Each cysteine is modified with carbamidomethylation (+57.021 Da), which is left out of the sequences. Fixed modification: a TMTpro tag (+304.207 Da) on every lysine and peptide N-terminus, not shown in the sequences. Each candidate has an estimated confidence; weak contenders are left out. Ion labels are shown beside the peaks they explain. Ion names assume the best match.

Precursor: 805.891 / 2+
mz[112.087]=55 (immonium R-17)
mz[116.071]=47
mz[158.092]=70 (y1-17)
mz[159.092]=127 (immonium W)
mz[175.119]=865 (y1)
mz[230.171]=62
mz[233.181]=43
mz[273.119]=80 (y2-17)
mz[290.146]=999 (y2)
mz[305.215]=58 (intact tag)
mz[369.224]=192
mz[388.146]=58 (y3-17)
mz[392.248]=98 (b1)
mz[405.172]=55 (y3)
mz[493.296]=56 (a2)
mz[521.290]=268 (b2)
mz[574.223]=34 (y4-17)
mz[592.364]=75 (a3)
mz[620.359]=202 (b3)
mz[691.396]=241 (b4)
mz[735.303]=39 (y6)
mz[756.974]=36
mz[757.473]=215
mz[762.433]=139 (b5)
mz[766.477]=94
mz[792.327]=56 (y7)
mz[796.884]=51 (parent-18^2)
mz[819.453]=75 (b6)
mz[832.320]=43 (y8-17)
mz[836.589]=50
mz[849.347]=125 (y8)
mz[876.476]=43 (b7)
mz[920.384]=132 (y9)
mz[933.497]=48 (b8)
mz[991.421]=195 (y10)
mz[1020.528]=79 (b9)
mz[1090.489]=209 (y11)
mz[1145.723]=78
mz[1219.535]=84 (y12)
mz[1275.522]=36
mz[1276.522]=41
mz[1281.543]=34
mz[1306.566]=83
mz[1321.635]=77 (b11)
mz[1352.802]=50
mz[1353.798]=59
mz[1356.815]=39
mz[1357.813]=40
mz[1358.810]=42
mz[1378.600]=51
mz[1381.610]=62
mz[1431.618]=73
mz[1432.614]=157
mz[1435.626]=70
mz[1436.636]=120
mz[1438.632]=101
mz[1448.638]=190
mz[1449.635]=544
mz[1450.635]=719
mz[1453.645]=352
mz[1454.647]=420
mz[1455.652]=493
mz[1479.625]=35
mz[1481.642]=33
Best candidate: SEVAAGGGSWDDR
Estimated confidence: 99%
Other candidates: -
Modified residues: only the fixed ones; Share of listed intensity explained: 50%; Cleavages seen: 12 of 12; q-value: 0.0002; Measured neutral mass: 1609.767 Da

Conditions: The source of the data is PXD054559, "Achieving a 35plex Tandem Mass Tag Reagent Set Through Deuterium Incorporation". The sample comes from Homo sapiens. Conditions of this sample: material: cells. Cleavage enzyme: trypsin. Fragmentation | HCD.